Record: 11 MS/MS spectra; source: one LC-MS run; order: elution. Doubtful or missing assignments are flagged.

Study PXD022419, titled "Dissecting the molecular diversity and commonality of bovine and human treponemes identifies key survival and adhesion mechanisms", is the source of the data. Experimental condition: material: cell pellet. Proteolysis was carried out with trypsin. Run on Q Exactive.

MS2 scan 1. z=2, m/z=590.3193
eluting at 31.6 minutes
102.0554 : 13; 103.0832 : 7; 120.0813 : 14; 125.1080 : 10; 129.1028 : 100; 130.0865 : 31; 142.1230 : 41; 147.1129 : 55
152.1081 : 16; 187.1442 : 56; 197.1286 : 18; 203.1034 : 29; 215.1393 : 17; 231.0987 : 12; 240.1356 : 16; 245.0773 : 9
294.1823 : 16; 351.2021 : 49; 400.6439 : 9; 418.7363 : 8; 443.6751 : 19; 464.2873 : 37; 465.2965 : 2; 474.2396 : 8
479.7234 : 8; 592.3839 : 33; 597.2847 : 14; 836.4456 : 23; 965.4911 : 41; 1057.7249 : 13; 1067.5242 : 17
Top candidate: LTEDEKIGFK, near certain, 99%
Chemical formula: C53H86N12O18 | Precursor error: +4.9 ppm | Intensity explained: 77% | Backbone bonds with an ion: 7 of 9 | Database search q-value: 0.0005 | Protein: Chaperonin GroEL (groEL, A0AA87TFM2) | Precursor neutral mass: 1178.624 Da
What each peak is:
129.1028	y1-H2O
187.1442	a2
147.1129	y1
351.2021	y3
965.4911	y8
464.2873	y4
592.3839	y5
130.0865	y1-NH3
203.1034	internal TE-CO
836.4456	y7
197.1286	b2-H2O
215.1393	b2
294.1823	y2
120.0813	immonium F
102.0554	immonium E
231.0987	internal TE
245.0773	internal ED
418.7363	y7++
474.2396	y8-H2O++

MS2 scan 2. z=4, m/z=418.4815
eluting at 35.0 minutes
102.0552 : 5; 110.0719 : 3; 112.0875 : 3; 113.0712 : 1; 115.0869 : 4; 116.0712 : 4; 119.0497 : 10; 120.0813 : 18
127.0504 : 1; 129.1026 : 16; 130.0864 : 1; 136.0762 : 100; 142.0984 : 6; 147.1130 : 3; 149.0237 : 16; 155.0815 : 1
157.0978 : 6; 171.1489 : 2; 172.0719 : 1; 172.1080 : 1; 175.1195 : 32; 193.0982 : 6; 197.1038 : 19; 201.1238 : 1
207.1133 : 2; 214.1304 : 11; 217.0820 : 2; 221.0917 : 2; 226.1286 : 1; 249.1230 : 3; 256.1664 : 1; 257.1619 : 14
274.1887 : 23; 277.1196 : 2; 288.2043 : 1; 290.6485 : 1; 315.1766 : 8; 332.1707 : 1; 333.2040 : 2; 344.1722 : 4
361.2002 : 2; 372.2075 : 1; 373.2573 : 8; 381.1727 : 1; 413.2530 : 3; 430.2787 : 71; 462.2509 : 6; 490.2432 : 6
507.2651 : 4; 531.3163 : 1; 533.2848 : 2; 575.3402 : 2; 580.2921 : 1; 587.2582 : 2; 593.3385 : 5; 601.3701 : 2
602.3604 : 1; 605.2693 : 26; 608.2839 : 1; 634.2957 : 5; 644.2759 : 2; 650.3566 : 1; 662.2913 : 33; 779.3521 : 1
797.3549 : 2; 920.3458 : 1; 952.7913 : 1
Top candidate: KKDNGEVEPVTDLVK, toss-up, 60%
Precursor neutral mass: 1669.897 Da
What each peak is:
129.1026	b2++
490.2432	b9-H2O++
102.0552	immonium E
147.1130	y1
575.3402	y5
130.0864	y1-NH3
Looks chimeric with: GRFEDGYGVVR [z=3] - y1 175.1195, b2 214.1304, y2 274.1887, b3 361.2002, y3 373.2573, y4 430.2787, y5 593.3385, b5 605.2693, b6 662.2913

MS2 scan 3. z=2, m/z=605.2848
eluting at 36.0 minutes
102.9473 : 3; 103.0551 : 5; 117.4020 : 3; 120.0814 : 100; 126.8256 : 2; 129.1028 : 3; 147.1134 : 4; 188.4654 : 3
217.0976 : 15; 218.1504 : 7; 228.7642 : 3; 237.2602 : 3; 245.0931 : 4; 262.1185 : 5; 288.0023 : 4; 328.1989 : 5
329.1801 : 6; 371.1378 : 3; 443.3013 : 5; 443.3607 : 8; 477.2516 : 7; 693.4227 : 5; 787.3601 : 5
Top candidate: FNDNLEMQAK, very likely, 90%
Chemical formula: C51H80N14O18S | Precursor error: +4.5 ppm | Intensity explained: 68% | Backbone bonds with an ion: 4 of 9 | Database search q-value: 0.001 | Protein: P83100 family protein (HMPREF9195_00864, A0AA87NV34) | Precursor neutral mass: 1208.555 Da
What each peak is:
120.0814	immonium F
477.2516	y4
218.1504	y2
329.1801	y3-NH3
328.1989	y3-H2O
262.1185	b2
245.0931	b2-NH3
147.1134	y1
129.1028	y1-H2O

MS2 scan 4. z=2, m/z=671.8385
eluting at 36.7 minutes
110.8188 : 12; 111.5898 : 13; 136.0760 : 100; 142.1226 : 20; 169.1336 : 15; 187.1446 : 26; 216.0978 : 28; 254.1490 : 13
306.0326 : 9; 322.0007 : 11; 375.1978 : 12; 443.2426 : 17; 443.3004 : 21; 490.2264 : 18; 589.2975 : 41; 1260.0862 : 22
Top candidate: LTGGYYVVDNNK, very likely, 90%
Chemical formula: C60H91N15O20 | Precursor error: +4.4 ppm | Intensity explained: 63% | Backbone bonds with an ion: 3 of 11 | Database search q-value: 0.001 | Protein: Methyl-accepting transducer domain-containing protein (HMPREF9195_01972, A0AA87NPC6) | Precursor neutral mass: 1341.662 Da
What each peak is:
136.0760	immonium Y
589.2975	y5
216.0978	internal TGG
187.1446	a2
490.2264	y4
254.1490	b3-H2O
375.1978	y3

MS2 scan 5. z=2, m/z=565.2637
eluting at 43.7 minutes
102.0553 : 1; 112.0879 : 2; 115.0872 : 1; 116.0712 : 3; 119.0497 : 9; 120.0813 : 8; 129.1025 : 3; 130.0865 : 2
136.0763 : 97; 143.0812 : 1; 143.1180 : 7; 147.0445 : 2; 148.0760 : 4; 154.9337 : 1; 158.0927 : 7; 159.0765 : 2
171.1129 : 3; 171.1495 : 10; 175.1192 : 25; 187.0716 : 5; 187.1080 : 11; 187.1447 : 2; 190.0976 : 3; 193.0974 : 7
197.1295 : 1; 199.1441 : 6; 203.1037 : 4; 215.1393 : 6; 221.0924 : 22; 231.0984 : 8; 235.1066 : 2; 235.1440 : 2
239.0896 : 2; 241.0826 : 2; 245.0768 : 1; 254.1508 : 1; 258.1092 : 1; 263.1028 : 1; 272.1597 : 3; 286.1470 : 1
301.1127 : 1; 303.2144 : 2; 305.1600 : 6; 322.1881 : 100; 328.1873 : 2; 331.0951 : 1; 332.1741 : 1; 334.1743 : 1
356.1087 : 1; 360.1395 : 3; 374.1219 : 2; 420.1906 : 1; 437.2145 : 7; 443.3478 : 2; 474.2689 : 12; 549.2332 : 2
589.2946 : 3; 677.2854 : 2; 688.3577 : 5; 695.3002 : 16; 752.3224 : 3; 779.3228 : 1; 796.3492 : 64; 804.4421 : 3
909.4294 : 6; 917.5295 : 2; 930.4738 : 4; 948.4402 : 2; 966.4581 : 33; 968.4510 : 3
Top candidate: YGITEEDFR, near certain, 99%
Chemical formula: C50H72N12O18 | Precursor error: +3.6 ppm | Intensity explained: 80% | Backbone bonds with an ion: 7 of 8 | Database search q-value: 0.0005 | Protein: M18 family aminopeptidase (HMPREF9195_00291, A0AA87NTB6) | Precursor neutral mass: 1128.513 Da
What each peak is:
322.1881	y2
136.0763	immonium Y
796.3492	y6
966.4581	y8
175.1192	y1
221.0924	b2
695.3002	y5
120.0813	immonium F
231.0984	internal TE
143.1180	internal GI-CO
193.0974	a2
158.0927	y1-NH3
437.2145	y3
909.4294	y7
305.1600	y2-NH3
215.1393	internal IT
203.1037	internal TE-CO
272.1597	internal GIT
171.1129	internal GI
360.1395	internal TEE
187.1447	internal IT-CO
112.0879	immonium R-NH3
948.4402	y8-H2O
677.2854	y5-H2O
549.2332	y4-NH3
374.1219	internal EED
235.1066	internal DF-CO
102.0553	immonium E
197.1295	internal IT-H2O
779.3228	y6-NH3
420.1906	y3-NH3
263.1028	internal DF
254.1508	internal GIT-H2O
356.1087	internal EED-H2O
334.1743	b3
245.0768	internal ED

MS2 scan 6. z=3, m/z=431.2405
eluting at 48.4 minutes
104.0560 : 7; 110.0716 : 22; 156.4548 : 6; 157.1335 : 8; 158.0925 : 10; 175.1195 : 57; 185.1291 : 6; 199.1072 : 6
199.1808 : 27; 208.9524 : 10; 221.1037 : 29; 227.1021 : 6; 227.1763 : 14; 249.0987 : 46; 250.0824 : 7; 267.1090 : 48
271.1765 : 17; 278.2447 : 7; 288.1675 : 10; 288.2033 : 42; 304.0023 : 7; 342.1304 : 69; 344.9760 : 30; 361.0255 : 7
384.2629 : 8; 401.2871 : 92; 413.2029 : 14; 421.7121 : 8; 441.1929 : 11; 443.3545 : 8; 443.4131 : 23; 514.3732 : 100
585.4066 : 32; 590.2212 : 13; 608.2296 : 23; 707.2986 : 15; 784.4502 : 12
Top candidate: EHPEDVALLIR, toss-up, 50%; alternatively EHPEDVALLLR, toss-up, 50%
Precursor neutral mass: 1290.700 Da
What each peak is under the best match:
514.3732	y4
401.2871	y3
342.1304	internal PED
175.1195	y1
267.1090	b2
249.0987	b2-H2O
288.2033	y2
585.4066	y5
199.1808	internal LL-CO
608.2296	b5
110.0716	immonium H
271.1765	y2-NH3
707.2986	b6
227.1763	internal LL
590.2212	b5-H2O
158.0925	y1-NH3
157.1335	internal AL-CO
384.2629	y3-NH3
199.1072	internal PE-CO
185.1291	internal AL
227.1021	internal PE

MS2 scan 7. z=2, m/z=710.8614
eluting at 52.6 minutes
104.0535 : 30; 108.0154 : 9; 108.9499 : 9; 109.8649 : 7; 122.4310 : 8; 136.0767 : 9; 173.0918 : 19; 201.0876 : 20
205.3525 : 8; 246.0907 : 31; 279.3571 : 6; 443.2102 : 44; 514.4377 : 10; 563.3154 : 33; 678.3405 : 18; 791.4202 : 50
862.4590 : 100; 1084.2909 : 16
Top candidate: EAMNLAIDTISSR, very likely, 90%
Chemical formula: C58H101N17O22S | Precursor error: +3.8 ppm | Intensity explained: 70% | Backbone bonds with an ion: 5 of 12 | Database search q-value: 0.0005 | Protein: Protein translocase subunit SecD (secD, A0AA87NUB8) | Precursor neutral mass: 1419.708 Da
What each peak is:
862.4590	y8
791.4202	y7
563.3154	y5
246.0907	internal MN
104.0535	immonium M
201.0876	b2
173.0918	a2
678.3405	y6

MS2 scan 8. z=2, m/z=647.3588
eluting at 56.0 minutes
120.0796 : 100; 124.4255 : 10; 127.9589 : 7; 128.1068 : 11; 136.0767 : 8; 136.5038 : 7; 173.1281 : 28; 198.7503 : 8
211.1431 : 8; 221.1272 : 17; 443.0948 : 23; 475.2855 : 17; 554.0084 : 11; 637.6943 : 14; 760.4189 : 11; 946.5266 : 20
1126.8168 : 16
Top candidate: VTFSVDGIGGTLK, very likely, 90%
Chemical formula: C58H96N14O19 | Precursor error: +4.2 ppm | Intensity explained: 56% | Backbone bonds with an ion: 3 of 12 | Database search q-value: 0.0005 | Protein: BIG2 domain-containing protein (HMPREF9195_01118, A0AA87TEW6) | Precursor neutral mass: 1292.703 Da
What each peak is:
120.0796	immonium F
173.1281	a2
946.5266	y10
475.2855	y5
760.4189	y8

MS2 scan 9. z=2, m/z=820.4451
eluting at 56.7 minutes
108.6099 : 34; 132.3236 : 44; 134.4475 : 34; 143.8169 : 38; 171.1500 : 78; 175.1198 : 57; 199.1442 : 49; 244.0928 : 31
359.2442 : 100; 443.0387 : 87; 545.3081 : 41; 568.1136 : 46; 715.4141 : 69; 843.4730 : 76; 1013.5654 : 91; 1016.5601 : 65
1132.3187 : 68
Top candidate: VVGQDQAVQAVADAIR, very likely, 90%
Chemical formula: C69H118N22O24 | Precursor error: +4.1 ppm | Intensity explained: 50% | Backbone bonds with an ion: 6 of 15 | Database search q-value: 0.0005 | Protein: Chaperone protein ClpB (clpB, A0AA87TF51) | Precursor neutral mass: 1638.876 Da
What each peak is:
359.2442	y3
171.1500	a2
843.4730	y8
715.4141	y7
175.1198	y1
199.1442	b2
545.3081	y5
244.0928	internal QD

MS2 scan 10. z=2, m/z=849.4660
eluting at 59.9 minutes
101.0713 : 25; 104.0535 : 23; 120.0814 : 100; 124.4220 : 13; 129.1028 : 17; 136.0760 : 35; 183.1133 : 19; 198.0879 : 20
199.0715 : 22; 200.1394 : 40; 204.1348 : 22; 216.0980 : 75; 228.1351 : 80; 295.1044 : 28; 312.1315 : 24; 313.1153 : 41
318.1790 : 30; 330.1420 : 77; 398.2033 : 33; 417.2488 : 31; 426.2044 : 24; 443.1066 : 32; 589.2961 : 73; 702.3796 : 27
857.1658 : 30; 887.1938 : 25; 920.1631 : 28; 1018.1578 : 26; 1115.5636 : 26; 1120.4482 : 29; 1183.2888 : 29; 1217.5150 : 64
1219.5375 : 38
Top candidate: QSNIVNINLLGDVNGK, very likely, 90%
Chemical formula: C72H124N22O25 | Precursor error: +3.9 ppm | Intensity explained: 52% | Backbone bonds with an ion: 7 of 15 | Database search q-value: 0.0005 | Protein: ribose-phosphate diphosphokinase (HMPREF9195_00890, A0AA87NSQ1) | Precursor neutral mass: 1696.917 Da
What each peak is:
228.1351	internal NI
330.1420	b3
216.0980	b2
589.2961	y6
313.1153	b3-NH3
200.1394	internal NI-CO
417.2488	y4
318.1790	y3
702.3796	y7
101.0713	a1
426.2044	b4-NH3
312.1315	b3-H2O
199.0715	b2-NH3
204.1348	y2
198.0879	b2-H2O
129.1028	y1-H2O

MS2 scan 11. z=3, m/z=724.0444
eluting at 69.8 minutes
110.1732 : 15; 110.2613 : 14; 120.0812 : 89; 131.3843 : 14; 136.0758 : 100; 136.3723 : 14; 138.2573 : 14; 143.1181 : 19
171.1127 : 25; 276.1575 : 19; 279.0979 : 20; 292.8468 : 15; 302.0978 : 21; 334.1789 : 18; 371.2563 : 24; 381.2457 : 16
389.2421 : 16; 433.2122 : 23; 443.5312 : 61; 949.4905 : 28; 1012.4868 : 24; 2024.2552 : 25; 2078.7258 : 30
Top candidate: VAYLDGEFVINPTFSQIEK, very likely, 90%
Chemical formula: C101H152N22O31 | Precursor error: +5.5 ppm | Intensity explained: 51% | Backbone bonds with an ion: 4 of 18 | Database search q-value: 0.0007 | Protein: Polyribonucleotide nucleotidyltransferase (pnp, A0AA87NT67) | Precursor neutral mass: 2169.111 Da
What each peak is:
136.0758	immonium Y
120.0812	immonium F
171.1127	b2
433.2122	internal GEFV
302.0978	internal DGE
143.1181	a2
276.1575	y2
334.1789	b3
389.2421	y3